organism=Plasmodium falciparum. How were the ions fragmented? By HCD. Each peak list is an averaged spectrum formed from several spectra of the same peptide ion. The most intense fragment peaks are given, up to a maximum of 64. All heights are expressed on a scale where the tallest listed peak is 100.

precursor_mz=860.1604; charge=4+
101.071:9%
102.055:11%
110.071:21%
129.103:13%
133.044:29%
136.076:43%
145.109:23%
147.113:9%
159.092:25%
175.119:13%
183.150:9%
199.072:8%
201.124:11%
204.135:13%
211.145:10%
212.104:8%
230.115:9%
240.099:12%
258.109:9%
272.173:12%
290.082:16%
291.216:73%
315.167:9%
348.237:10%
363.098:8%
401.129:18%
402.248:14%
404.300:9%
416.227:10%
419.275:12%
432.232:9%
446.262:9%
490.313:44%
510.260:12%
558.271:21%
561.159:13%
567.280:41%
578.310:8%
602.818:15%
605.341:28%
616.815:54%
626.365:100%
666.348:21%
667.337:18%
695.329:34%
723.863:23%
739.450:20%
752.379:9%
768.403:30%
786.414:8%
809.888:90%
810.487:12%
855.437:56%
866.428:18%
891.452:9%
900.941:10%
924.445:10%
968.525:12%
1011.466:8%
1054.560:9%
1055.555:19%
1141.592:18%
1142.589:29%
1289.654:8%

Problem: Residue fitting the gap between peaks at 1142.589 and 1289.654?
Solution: For a gap of 147.065, the match is phenylalanine (F), with residue mass 147.068.

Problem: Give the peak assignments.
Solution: b13^2 (809.888), y1 (291.216), y6 (855.437), b9^2 (616.815), y3 (490.313), imm Y (136.076), b8^2 (567.280), b4 (695.329), y5 (768.403), y9 (1142.589), imm C(cam) (133.044), y4 (605.341), tag ion (145.109), b11^2 (723.863), imm H (110.071), b10^2 (666.348), b3 (558.271), y8 (1055.555), a4 (667.337), b14^2 (866.428), int C(+57.02)E (290.082), y2-NH3 (402.248), y7 (968.525), y2 (419.275), b7^2 (510.260), int EQ-H2O (240.099), imm E (102.055), int SL (201.124), imm Q (101.071), int EQ (258.109), b6 (891.452), int EQ-CO (230.115), b12^2 (752.379), y10 (1289.654)

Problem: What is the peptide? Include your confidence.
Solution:
1. (+144.10)-SYYHPVQNVVDGDLC(+57.02)EQFSSLSYDAQK(+144.10) (firm, 99%)

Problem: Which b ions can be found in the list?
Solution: b3, b4, b6, b7, b8, b9, b10, b11, b12, b13 and b14.

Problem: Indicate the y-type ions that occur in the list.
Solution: y1, y2, y3, y4, y5, y6, y7, y8, y9 and y10.